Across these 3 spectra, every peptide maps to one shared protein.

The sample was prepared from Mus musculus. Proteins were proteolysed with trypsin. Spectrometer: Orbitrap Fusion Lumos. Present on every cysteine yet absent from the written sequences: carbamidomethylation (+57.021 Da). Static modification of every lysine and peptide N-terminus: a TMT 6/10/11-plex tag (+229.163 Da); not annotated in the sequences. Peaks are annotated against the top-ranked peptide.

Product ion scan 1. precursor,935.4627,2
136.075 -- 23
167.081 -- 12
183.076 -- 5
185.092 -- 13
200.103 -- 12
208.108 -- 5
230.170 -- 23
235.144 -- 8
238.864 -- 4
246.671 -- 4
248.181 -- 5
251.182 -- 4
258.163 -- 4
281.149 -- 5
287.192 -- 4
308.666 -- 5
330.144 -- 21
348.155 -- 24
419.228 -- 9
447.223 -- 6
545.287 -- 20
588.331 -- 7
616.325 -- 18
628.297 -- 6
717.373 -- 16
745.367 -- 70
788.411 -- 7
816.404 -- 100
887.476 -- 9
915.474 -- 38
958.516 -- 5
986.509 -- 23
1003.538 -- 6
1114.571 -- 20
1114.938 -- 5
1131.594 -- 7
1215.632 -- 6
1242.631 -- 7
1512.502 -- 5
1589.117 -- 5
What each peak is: y2 281.149, y5 628.297, b1 287.192, b5 545.287, b6 616.325, b7 745.367, b8 816.404, b9 915.474, b10 986.509, b11 1114.571, b12 1242.631, a6 588.331, a7 717.373, a8 788.411, a9 887.476, a10 958.516, internal-PS-H2O 167.081, internal-PS 185.092, internal-AQ 200.103, internal-PSY-H2O 330.144, internal-PSY 348.155, internal-PSYV 447.223, imm. Y 136.075, tag ion 230.170
Sequence: GGGGSAEAVAQQPSYVY, probability 99%

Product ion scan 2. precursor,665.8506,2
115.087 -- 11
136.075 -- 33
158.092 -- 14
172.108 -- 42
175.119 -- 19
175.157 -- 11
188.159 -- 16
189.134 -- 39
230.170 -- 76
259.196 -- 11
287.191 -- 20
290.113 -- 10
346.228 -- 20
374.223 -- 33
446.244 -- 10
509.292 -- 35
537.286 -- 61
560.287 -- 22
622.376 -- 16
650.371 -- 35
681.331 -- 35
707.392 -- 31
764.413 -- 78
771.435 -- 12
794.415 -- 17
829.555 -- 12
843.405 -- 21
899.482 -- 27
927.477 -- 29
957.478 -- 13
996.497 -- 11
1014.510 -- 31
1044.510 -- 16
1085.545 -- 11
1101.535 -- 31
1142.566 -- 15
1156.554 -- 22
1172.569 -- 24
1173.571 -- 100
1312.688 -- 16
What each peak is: y1 189.134, y7 681.331, y8 794.415, y9 957.478, y10 1044.510, b1 287.191, b2 374.223, b3 537.286, b4 650.371, b5 707.392, b6 764.413, b7 927.477, b8 1014.510, b9 1085.545, b10 1142.566, y1-NH3 172.108, b8-H2O 996.497, a1 259.196, a2 346.228, a3 509.292, a4 622.376, a7 899.482, imm. Y 136.075, tag ion 230.170
Sequence: GSYLGGYSAGR[Methyl], probability 90%

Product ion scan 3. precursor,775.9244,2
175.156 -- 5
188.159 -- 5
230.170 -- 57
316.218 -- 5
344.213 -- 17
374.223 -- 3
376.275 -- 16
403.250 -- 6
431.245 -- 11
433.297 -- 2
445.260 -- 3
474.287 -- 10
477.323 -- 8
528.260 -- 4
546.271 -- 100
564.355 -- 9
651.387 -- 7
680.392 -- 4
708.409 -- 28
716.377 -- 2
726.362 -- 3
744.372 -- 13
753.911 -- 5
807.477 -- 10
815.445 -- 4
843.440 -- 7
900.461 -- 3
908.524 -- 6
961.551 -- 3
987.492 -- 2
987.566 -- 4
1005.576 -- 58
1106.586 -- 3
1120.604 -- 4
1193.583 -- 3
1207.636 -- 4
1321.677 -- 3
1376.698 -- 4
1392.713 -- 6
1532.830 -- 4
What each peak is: y1 376.275, y2 477.323, y3 564.355, y4 651.387, y5 708.409, y6 807.477, y7 908.524, y8 1005.576, y9 1120.604, y10 1207.636, b1 344.213, b2 431.245, b3 546.271, b5 744.372, b6 843.440, b7 900.461, b8 987.492, y8-H2O 987.566, b3-H2O 528.260, b5-H2O 726.362, a1 316.218, a2 403.250, a5 716.377, a6 815.445, tag ion 230.170
Sequence: NSDPTVGSSTK, probability 99%

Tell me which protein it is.
RNA-binding protein 47 (Rbm47, Q91WT8).

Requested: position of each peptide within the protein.
NSDPTVGSSTK (11-21), GGGGSAEAVAQQPSYVY (333-349), GSYLGGYSAGR (397-407).

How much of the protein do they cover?
They cover 39 of 590 residues (7%).